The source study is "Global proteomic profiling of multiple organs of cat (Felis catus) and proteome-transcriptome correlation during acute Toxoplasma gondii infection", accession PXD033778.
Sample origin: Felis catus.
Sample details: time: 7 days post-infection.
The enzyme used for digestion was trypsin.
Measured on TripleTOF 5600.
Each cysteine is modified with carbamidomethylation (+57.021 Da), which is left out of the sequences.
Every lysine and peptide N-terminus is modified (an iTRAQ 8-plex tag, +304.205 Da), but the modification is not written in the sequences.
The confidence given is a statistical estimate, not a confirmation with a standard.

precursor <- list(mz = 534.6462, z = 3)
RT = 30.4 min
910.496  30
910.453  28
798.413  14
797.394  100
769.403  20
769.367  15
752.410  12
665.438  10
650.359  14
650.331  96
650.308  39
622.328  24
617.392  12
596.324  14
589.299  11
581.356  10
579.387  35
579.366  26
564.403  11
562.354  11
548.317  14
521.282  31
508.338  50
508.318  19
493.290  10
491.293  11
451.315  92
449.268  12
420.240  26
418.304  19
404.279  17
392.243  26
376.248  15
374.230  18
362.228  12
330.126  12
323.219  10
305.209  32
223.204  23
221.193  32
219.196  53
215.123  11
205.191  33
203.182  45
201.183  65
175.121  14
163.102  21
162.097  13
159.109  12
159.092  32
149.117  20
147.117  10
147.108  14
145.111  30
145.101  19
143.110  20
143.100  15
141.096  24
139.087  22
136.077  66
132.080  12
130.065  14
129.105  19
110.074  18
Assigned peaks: 451.315 (y(1)) | 508.338 (y(2)) | 579.387 (y(3)) | 392.243 (b(1)) | 521.282 (b(2)) | 650.331 (b(3)) | 797.394 (b(4)) | 910.496 (b(5)) | 562.354 (y(3)-NH3) | 493.290 (a(2)) | 622.328 (a(3)) | 769.403 (a(4)) | 305.209 (intact tag)
Proposed peptides:
  SEEFLIAGK (99%)
Modifications: only the fixed ones
Chemical formula: C59[13C]14H120N16[15N]2O21
Mass error: -7.4 ppm
Matched intensity: 34%
Measured neutral mass: 1600.917 Da